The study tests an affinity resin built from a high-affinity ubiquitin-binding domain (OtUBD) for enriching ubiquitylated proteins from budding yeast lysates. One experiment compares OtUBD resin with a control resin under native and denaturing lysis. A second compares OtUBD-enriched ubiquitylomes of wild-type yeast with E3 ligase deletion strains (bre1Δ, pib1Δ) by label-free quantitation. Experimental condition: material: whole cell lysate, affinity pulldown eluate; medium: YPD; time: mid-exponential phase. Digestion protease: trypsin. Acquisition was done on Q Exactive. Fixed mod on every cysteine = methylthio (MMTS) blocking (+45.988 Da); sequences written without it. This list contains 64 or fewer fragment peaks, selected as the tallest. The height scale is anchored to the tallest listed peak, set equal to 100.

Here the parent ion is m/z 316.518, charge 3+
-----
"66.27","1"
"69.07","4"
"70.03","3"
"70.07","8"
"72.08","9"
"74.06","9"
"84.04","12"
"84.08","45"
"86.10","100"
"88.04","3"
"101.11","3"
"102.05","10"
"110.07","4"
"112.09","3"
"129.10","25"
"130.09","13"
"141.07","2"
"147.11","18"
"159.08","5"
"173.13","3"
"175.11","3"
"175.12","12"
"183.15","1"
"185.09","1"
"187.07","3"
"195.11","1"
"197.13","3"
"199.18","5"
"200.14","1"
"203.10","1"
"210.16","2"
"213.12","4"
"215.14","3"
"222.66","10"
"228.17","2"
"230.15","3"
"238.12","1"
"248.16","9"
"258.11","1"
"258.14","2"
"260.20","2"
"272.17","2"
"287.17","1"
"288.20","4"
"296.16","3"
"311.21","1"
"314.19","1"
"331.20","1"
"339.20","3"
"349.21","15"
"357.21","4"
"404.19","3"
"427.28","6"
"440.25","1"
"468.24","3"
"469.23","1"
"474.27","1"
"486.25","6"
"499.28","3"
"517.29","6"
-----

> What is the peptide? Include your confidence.
KVEELTTK, 99%

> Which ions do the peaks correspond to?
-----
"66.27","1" n/a
"69.07","4" n/a
"70.03","3" n/a
"70.07","8" n/a
"72.08","9" imm V
"74.06","9" y(1)++
"84.04","12" imm E-H2O
"84.08","45" imm K-NH3
"86.10","100" imm L/I
"88.04","3" n/a
"101.11","3" a(1)
"102.05","10" imm E
"110.07","4" n/a
"112.09","3" n/a
"129.10","25" y(1)-H2O
"130.09","13" y(1)-NH3
"141.07","2" n/a
"147.11","18" y(1)
"159.08","5" n/a
"173.13","3" n/a
"175.11","3" y(3)++
"175.12","12" n/a
"183.15","1" n/a
"185.09","1" internal TT-H2O
"187.07","3" n/a
"195.11","1" n/a
"197.13","3" internal LT-H2O
"199.18","5" n/a
"200.14","1" n/a
"203.10","1" internal TT
"210.16","2" b(2)-H2O
"213.12","4" n/a
"215.14","3" internal LT
"222.66","10" n/a
"228.17","2" b(2)
"230.15","3" y(2)-H2O
"238.12","1" n/a
"248.16","9" y(2)
"258.11","1" n/a
"258.14","2" n/a
"260.20","2" n/a
"272.17","2" n/a
"287.17","1" n/a
"288.20","4" n/a
"296.16","3" n/a
"311.21","1" n/a
"314.19","1" n/a
"331.20","1" y(3)-H2O
"339.20","3" b(3)-H2O
"349.21","15" y(3)
"357.21","4" b(3)
"404.19","3" n/a
"427.28","6" n/a
"440.25","1" n/a
"468.24","3" b(4)-H2O
"469.23","1" b(4)-NH3
"474.27","1" n/a
"486.25","6" b(4)
"499.28","3" n/a
"517.29","6" n/a
-----

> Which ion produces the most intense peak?
m/z 86.10 represents imm L/I, namely the immonium ion of leucine or isoleucine.

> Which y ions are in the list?
y1, y2 and y3.